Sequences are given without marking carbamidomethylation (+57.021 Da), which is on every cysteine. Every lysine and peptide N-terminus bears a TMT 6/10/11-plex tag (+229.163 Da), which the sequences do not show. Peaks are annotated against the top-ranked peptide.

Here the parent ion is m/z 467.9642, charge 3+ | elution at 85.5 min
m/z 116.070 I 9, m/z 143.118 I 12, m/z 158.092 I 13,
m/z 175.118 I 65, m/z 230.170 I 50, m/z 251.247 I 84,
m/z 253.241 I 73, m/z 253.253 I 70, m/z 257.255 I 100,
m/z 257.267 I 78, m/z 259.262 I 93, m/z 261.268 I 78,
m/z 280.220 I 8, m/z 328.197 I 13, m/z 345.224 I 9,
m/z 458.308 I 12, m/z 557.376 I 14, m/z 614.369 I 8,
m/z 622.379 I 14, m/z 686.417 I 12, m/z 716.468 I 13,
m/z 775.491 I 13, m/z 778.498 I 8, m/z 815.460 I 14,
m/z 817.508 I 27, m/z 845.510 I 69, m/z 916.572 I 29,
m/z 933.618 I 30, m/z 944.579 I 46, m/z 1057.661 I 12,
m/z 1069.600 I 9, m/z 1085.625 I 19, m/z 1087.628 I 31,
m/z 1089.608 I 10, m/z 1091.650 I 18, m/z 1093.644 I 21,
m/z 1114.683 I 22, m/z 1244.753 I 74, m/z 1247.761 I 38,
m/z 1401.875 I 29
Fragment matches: 175.12 = y1, 345.22 = y3, 458.31 = y4, 557.38 = y5, 686.42 = y6, 815.46 = y7, 716.47 = b2, 845.51 = b3, 944.58 = b4, 1057.66 = b5, 1114.68 = b6, 158.09 = y1-17, 328.20 = y3-17, 817.51 = a3, 1401.88 = prec, 230.17 = whole tag
Peptide: KEEVIGIR
How sure: very strong, 99%
Alternatives: -
Chemical formula: C57[13C]8H114N14[15N]2O17 | Theoretical neutral mass: 1400.8757 Da | Precursor error: -3.5 ppm | Bond coverage: 7 of 7 | Organism: Mytilus galloprovincialis | Observed mass: 1400.871 Da | Order not fixed by the main ion series: none

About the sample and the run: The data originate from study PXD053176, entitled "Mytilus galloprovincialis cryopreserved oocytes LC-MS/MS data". Taxonomy: Mytilus galloprovincialis. The sample: material: oocytes; multiplexed conditions: seawater control, DMSO 1.5 M, ethylene glycol 1.5 M, each cryoprotectant with flash freezing or monitored slow freezing; fraction: 5. The digesting enzyme was trypsin. The data come from LTQ Orbitrap Elite.